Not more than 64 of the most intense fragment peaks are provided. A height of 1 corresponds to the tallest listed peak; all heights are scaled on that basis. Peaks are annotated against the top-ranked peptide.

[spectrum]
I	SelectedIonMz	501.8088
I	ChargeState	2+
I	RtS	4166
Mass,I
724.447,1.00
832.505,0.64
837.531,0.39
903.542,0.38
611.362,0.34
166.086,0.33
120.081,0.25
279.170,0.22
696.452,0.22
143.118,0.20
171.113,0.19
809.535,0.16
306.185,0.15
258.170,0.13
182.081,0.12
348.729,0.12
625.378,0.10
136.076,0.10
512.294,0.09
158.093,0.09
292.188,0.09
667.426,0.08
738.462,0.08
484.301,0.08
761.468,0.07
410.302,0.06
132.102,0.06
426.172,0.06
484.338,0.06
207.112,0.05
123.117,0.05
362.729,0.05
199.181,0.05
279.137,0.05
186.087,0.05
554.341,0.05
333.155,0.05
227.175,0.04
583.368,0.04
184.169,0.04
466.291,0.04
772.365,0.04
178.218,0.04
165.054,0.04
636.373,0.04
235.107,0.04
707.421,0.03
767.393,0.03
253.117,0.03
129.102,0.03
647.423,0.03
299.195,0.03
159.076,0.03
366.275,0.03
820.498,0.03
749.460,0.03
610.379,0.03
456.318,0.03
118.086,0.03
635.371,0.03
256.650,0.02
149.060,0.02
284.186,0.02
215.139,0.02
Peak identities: 166.086 is y1, 279.170 is y2, 647.423 is y5, 761.468 is y6, 832.505 is y7, 903.542 is y8, 171.113 is b2, 512.294 is b5, 256.650 is b5++, 611.362 is b6, 306.185 is b6++, 724.447 is b7, 362.729 is b7++, 837.531 is b8, 707.421 is b7-NH3, 820.498 is b8-NH3, 143.118 is a2, 484.301 is a5, 583.368 is a6, 696.452 is a7, 809.535 is a8, 158.093 is int AN-CO, 186.087 is int AN, 199.181 is int II-CO, 227.175 is int II, 120.081 is imm. F
First choice: VAANRVIIF
Est. probability: 0.99
Modified residues: none
Precursor mass error: +0.8 ppm
Intensity explained: 72%
Bond coverage: 8 of 8
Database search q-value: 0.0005
From protein: Transcriptional regulator ATRX (ATRX, P46100)
Location: 2127-2135
Measured neutral mass: 1001.603 Da
Order taken from the database: none

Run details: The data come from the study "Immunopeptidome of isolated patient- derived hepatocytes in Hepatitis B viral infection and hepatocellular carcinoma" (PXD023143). The specimen is from Homo sapiens. Sample conditions: extract: HLA-I bound peptides (immunoprecipitation). No digest: the peptides were measured without adding a protease. The instrument was Orbitrap Fusion Lumos, and the fragmentation method was HCD.